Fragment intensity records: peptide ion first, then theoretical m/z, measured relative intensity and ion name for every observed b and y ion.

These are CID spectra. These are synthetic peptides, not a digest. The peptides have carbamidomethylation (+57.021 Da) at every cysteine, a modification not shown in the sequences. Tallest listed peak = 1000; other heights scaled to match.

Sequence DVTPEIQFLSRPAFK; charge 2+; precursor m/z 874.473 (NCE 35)
294.181	14 "y2+"
316.150	27 "b3+"
365.218	3 "y3+"
413.203	6 "b4+"
462.271	118 "y4+"
542.246	18 "b5+"
547.311	4 "y9++"
603.853	67 "y10++"
618.372	74 "y5+"
643.841	19 "b11++"
655.330	26 "b6+"
668.375	5 "y11++"
692.367	2 "b12++"
705.404	169 "y6+"
716.901	1000 "y12++"
767.425	386 "y13++"
783.388	16 "b7+"
801.420	25 "b14++"
816.959	283 "y14++"
818.488	129 "y7+"
930.457	25 "b8+"
965.557	199 "y8+"
1043.541	30 "b9+"
1093.615	244 "y9+"
1130.573	16 "b10+"
1206.699	102 "y10+"
1286.674	203 "b11+"
1335.742	22 "y11+"
1383.727	2 "b12+"
1432.795	216 "y12+"
1454.764	34 "b13+"
1533.842	20 "y13+"
1601.832	48 "b14+"

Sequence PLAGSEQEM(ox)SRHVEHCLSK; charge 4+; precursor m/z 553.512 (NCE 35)
174.118	2 "y3++"
211.144	300 "b2+"
215.444	9 "y5+++"
234.145	59 "y2+"
254.133	7 "y4++"
258.459	16 "y6+++"
282.181	71 "b3+"
291.481	11 "y7+++"
322.663	56 "y5++"
337.168	7 "y8+++"
339.203	38 "b4+"
347.229	34 "y3+"
387.184	36 "y6++"
389.201	32 "y9+++"
418.212	17 "y10+++"
426.235	46 "b5+"
436.718	195 "y7++"
447.207	95 "b12+++"
480.230	105 "b13+++"
505.248	103 "y8++"
507.260	120 "y4+"
510.238	92 "y12+++"
523.244	175 "b14+++"
568.930	70 "b15+++"
583.298	61 "y9++"
601.777	62 "b11++"
624.949	247 "y15+++"
626.814	99 "y10++"
643.956	267 "y16+++"
644.318	1000 "y5+"
659.968	148 "b17+++"
670.307	198 "b12++"
683.336	214 "b7+"
688.979	77 "b18+++"
700.332	245 "y11++"
705.330	426 "y18+++"
764.853	199 "y12++"
773.361	160 "y6+"
784.362	63 "b14++"
812.378	22 "b8+"
828.883	128 "y13++"
852.892	36 "b15++"
872.429	42 "y7+"
893.404	48 "y14++"
932.907	13 "b16++"
936.920	49 "y15++"
959.414	29 "b9+"
965.431	128 "y16++"
989.449	1 "b17++"
1000.949	11 "y17++"
1009.488	10 "y8+"
1046.446	1 "b10+"
1165.589	3 "y9+"
1202.547	3 "b11+"

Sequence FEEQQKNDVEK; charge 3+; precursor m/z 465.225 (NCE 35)
147.113	15 "y1+"
188.116	1 "y3++"
276.155	9 "y2+"
277.118	140 "b2+"
302.650	6 "y5++"
366.698	24 "y6++"
375.224	54 "y3+"
395.690	6 "b6++"
406.161	28 "b3+"
430.727	15 "y7++"
490.251	23 "y4+"
494.757	36 "y8++"
510.225	56 "b8++"
534.219	16 "b4+"
559.278	1000 "y9++"
559.759	1000 "b9++"
604.294	56 "y5+"
623.799	521 "y10++"
624.281	521 "b10++"
662.278	15 "b5+"
732.389	11 "y6+"
790.373	7 "b6+"
860.447	7 "y7+"
904.416	2 "b7+"
988.506	1 "y8+"
1019.443	3 "b8+"
1118.511	1 "b9+"

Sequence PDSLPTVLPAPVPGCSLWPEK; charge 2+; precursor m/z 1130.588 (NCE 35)
373.208	47 "y3+"
413.203	17 "b4+"
510.256	8 "b5+"
559.287	20 "y4+"
611.304	18 "b6+"
635.318	2 "y11++"
672.372	6 "y5+"
710.372	94 "b7+"
719.363	24 "y13++"
759.404	16 "y6+"
775.905	18 "y14++"
823.456	197 "b8+"
825.440	7 "y15++"
919.434	4 "y7+"
920.509	14 "b9+"
924.490	245 "y17++"
976.456	6 "y8+"
981.032	9 "y18++"
991.546	68 "b10+"
1024.548	7 "y19++"
1073.508	268 "y9+"
1082.061	3 "y20++"
1088.599	15 "b11+"
1172.577	3 "y10+"
1187.667	137 "b12+"
1269.630	156 "y11+"
1284.720	2 "b13+"
1340.667	29 "y12+"
1341.741	25 "b14+"
1437.719	1000 "y13+"
1501.772	11 "b15+"
1550.804	392 "y14+"
1588.804	2 "b16+"
1649.872	23 "y15+"
1701.888	20 "b17+"
1750.920	6 "y16+"
1847.972	52 "y17+"
1887.967	82 "b18+"
1985.020	1 "b19+"

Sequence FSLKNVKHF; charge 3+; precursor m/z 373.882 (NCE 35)
166.086	146 "y1+"
216.124	2 "y3++"
235.108	70 "b2+"
265.658	17 "y4++"
295.668	12 "b5++"
303.145	75 "y2+"
322.679	25 "y5++"
345.203	7 "b6++"
348.192	4 "b3+"
386.727	69 "y6++"
409.250	8 "b7++"
431.240	19 "y3+"
443.269	512 "y7++"
476.287	17 "b4+"
477.780	166 "b8++"
486.785	1000 "y8++"
530.309	11 "y4+"
590.330	11 "b5+"
644.352	34 "y5+"
689.398	6 "b6+"
772.446	8 "y6+"
817.493	20 "b7+"

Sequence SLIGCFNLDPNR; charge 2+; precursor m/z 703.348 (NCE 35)
201.123	19 "b2+"
289.162	18 "y2+"
314.207	60 "b3+"
364.688	2 "y6++"
371.229	25 "b4+"
386.215	795 "y3+"
438.222	3 "y7++"
501.242	582 "y4+"
518.237	28 "y8++"
531.260	55 "b5+"
546.748	65 "y9++"
603.290	1000 "y10++"
614.326	155 "y5+"
678.328	66 "b6+"
728.369	220 "y6+"
792.371	61 "b7+"
875.437	257 "y7+"
905.455	291 "b8+"
1020.482	529 "b9+"
1035.468	152 "y8+"
1092.489	634 "y9+"
1117.535	8 "b10+"
1205.573	92 "y10+"
1231.578	27 "b11+"

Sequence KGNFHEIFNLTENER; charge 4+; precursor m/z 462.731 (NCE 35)
175.119	20 "y1+"
186.124	1 "b2+"
209.606	7 "y3++"
224.121	3 "b4++"
274.127	23 "y4++"
276.145	1 "b7+++"
292.651	21 "b5++"
300.167	5 "b3+"
304.162	19 "y2+"
324.651	164 "y5++"
357.172	16 "b6++"
363.182	25 "b9+++"
381.193	33 "y6++"
400.877	118 "b10+++"
413.714	27 "b7++"
418.204	176 "y3+"
434.559	1000 "b11+++"
438.215	14 "y7++"
447.235	47 "b4+"
477.574	6 "b12+++"
487.248	26 "b8++"
515.588	14 "b13+++"
516.920	3 "y12+++"
544.270	734 "b9++"
547.247	566 "y4+"
558.602	13 "b14+++"
568.291	166 "y9++"
584.294	12 "b5+"
600.812	741 "b10++"
648.295	231 "y5+"
651.336	78 "b11++"
713.337	2 "b6+"
715.857	23 "b12++"
761.379	3 "y6+"
772.878	1 "b13++"
826.421	2 "b7+"
875.422	1 "y7+"